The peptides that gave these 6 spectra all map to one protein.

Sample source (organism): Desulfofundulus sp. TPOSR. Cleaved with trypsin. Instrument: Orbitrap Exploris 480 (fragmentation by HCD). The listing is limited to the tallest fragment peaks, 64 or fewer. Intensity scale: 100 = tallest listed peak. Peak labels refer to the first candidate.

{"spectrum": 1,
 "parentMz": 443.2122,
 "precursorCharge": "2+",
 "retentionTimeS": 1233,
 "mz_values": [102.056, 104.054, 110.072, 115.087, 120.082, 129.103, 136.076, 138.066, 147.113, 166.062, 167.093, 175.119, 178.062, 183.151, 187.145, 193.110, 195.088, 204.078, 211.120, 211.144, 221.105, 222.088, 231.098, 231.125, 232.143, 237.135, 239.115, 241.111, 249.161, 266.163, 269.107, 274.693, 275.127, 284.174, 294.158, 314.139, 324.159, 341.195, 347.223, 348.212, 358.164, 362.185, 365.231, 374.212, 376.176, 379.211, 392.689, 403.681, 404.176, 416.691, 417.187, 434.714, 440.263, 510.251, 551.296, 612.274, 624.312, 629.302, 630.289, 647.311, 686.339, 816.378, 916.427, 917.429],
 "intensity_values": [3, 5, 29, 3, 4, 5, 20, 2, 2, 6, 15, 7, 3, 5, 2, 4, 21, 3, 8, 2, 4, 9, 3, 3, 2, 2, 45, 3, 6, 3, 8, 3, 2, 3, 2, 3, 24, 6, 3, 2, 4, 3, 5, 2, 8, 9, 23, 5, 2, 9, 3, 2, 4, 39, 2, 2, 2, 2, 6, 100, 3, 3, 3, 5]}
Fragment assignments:
175.12 → y1
232.14 → y2
379.21 → y3
510.25 → y4
647.31 → y5
324.16 → y5^2+
392.69 → y6^2+
239.12 → b2
376.18 → b3
362.19 → y3-NH3
630.29 → y5-NH3
221.11 → b2-H2O
358.16 → b3-H2O
211.12 → a2
241.11 → int HM-CO
269.11 → int HM
275.13 → int HH
104.05 → imm M
110.07 → imm H
120.08 → imm F
Proposed sequence: THHMFGR
Est. probability: 0.99

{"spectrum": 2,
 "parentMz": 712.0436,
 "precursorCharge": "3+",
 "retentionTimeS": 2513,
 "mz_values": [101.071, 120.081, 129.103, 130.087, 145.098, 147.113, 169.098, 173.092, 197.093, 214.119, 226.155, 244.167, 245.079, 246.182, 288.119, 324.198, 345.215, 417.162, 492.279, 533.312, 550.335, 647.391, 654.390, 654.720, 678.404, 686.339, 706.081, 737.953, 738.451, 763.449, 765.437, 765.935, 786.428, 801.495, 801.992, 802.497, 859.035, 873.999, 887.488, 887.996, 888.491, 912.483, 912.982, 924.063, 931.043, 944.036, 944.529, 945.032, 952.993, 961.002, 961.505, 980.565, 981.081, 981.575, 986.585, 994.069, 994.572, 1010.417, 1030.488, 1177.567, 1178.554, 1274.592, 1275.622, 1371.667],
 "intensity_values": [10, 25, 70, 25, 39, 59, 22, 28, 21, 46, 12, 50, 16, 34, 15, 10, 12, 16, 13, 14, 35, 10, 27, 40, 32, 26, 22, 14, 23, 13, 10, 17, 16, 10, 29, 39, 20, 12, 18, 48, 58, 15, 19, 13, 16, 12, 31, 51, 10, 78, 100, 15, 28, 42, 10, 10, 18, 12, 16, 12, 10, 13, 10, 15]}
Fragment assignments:
147.11 → y1
244.17 → y2
345.22 → y3
492.28 → y4
786.43 → y6
1030.49 → y8
1177.57 → y9
1371.67 → y11
686.34 → y11^2+
912.48 → y15^2+
961.00 → y16^2+
214.12 → b2
763.45 → b7
129.10 → y1-H2O
130.09 → y1-NH3
226.16 → y2-H2O
197.09 → b2-NH3
550.34 → int PPKIN
647.39 → int PPKINP
120.08 → imm F
912.98 → y15^2+ 13C
961.51 → y16^2+ 13C
Proposed sequence: VNPPKINPPFDEFFFTPK
Est. probability: 0.99

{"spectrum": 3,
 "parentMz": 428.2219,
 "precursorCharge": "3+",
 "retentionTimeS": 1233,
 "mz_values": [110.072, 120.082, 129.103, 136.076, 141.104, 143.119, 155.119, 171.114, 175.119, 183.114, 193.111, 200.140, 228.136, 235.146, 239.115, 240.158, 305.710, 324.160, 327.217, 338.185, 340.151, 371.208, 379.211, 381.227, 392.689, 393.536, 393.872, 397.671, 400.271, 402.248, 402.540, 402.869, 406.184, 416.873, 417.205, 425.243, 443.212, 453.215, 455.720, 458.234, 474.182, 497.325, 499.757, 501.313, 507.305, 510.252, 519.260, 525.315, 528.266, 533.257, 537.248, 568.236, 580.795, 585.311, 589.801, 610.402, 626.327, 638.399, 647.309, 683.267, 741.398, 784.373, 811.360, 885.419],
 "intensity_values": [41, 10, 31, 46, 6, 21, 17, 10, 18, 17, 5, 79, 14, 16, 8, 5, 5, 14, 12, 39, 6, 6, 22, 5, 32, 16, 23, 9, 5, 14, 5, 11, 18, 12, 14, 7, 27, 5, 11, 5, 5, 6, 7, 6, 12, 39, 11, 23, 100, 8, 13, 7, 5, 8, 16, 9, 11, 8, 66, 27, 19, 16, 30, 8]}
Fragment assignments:
175.12 → y1
379.21 → y3
510.25 → y4
647.31 → y5
324.16 → y5^2+
784.37 → y6
392.69 → y6^2+
885.42 → y7
443.21 → y7^2+
499.76 → y8^2+
528.27 → y9^2+
228.14 → b2
519.26 → y9-H2O^2+
200.14 → a2
143.12 → int LG-CO
171.11 → int LG
239.12 → int TH
110.07 → imm H
120.08 → imm F
Proposed sequence: NLGLTHHMFGR
Est. probability: 0.99

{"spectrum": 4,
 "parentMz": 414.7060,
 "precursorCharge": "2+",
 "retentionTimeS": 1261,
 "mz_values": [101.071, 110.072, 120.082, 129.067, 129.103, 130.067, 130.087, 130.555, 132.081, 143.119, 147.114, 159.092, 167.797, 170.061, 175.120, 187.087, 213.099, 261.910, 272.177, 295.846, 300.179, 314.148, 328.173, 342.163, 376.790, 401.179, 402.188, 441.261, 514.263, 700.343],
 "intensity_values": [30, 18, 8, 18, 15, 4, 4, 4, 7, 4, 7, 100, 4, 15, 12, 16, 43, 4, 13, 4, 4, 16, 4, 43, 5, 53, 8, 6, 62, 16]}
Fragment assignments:
213.10 → y2
314.15 → y3
401.18 → y4
514.26 → y5
700.34 → y6
129.07 → b2
101.07 → a2
110.07 → imm H
159.09 → imm W
Proposed sequence: GAWLSTHG
Est. probability: 0.99

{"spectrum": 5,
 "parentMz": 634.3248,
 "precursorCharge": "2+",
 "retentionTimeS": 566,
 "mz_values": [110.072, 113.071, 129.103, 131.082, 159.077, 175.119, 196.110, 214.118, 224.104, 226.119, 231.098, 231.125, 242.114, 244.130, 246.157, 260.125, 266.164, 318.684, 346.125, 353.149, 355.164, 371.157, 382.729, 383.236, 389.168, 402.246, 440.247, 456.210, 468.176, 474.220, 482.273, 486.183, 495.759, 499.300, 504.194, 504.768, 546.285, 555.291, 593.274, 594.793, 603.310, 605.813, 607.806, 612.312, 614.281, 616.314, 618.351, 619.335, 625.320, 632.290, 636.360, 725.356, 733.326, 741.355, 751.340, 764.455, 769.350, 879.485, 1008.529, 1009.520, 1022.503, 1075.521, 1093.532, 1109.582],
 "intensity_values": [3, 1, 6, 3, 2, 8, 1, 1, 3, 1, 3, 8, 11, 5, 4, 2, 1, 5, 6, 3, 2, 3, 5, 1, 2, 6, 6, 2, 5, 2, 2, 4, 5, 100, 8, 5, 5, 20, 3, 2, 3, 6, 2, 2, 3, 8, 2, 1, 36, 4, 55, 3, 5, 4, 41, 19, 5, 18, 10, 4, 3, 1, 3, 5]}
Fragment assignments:
175.12 → y1
246.16 → y2
402.25 → y4
499.30 → y5
636.36 → y6
318.68 → y6^2+
764.46 → y7
382.73 → y7^2+
879.49 → y8
440.25 → y8^2+
1008.53 → y9
504.77 → y9^2+
1109.58 → y10
555.29 → y10^2+
605.81 → y11^2+
159.08 → b2
260.13 → b3
389.17 → b4
504.19 → b5
632.29 → b6
769.35 → b7
1022.50 → b10
1093.53 → b11
482.27 → y5-NH3
619.34 → y6-NH3
495.76 → y9-H2O^2+
546.29 → y10-H2O^2+
242.11 → b3-H2O
371.16 → b4-H2O
486.18 → b5-H2O
614.28 → b6-H2O
751.34 → b7-H2O
1075.52 → b11-H2O
131.08 → a2
741.36 → a7
625.32 → precursor-H2O^2+
231.10 → int TE
244.13 → int DK
266.16 → int KH
346.13 → int TED
474.22 → int TEDK
110.07 → imm H
Proposed sequence: GTTEDKHPGVAR
Est. probability: 0.99

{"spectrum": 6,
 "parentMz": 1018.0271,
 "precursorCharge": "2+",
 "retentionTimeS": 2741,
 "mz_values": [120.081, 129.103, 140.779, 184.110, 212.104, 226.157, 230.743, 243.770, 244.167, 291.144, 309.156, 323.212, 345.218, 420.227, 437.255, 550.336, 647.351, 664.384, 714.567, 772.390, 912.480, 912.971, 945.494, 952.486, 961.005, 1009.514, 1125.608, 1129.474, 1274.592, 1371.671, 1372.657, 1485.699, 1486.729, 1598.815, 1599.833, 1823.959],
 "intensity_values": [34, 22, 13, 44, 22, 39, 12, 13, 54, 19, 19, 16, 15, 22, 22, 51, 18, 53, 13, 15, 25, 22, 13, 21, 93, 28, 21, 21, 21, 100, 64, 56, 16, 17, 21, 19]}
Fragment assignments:
244.17 → y2
345.22 → y3
1274.59 → y10
1371.67 → y11
1485.70 → y12
1598.82 → y13
1823.96 → y15
912.48 → y15^2+
961.01 → y16^2+
212.10 → b2
309.16 → b3
437.26 → b4
550.34 → b5
664.38 → b6
772.39 → b13^2+
129.10 → y1-H2O
226.16 → y2-H2O
952.49 → y16-NH3^2+
291.14 → b3-H2O
420.23 → b4-NH3
647.35 → b6-NH3
184.11 → a2
1009.51 → precursor-NH3^2+
323.21 → int PPK
120.08 → imm F
Proposed sequence: NPPKINPPFDEFFFTPK
Est. probability: 0.99

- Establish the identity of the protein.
  sulfate adenylyltransferase (SAMN02745219_03055, A0A1M6L4S9, Desulfofundulus thermosubterraneus).

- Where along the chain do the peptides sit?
  GTTEDKHPGVAR (131-142), VNPPKINPPFDEFFFTPK (158-175), NPPKINPPFDEFFFTPK (159-175), GAWLSTHG (208-215), NLGLTHHMFGR (289-299), THHMFGR (293-299).

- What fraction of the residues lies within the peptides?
  Coverage by residue: 49 of 420 (12%).